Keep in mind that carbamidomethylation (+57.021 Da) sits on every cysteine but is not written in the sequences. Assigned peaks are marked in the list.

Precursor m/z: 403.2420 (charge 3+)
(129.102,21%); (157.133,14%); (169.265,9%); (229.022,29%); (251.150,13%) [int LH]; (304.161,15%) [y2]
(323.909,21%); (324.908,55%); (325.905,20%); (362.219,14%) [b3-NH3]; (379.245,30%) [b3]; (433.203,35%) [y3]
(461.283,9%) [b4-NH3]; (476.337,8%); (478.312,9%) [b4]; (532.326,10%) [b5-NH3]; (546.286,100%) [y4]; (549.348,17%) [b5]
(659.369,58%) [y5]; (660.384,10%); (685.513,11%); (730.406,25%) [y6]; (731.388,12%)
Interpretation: KLHVAILERE
Confidence: very high
Mods: none | Precursor error: -3.5 ppm | Explained intensity: 61% | Cleavages seen: 6 of 9 | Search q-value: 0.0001 | From protein: Plectin (PLEC, Q15149) | Location: 509-518 | Taxon: Homo sapiens

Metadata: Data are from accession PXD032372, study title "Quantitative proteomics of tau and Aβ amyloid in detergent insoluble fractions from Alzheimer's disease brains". Derived from Homo sapiens. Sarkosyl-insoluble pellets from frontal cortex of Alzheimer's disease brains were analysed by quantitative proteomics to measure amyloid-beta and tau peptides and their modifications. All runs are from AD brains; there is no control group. Sample details: material: frontal cortex; clinical group: Alzheimer's disease. Protein digestion was performed with Lys-N. Run on Orbitrap Eclipse, fragmented with HCD.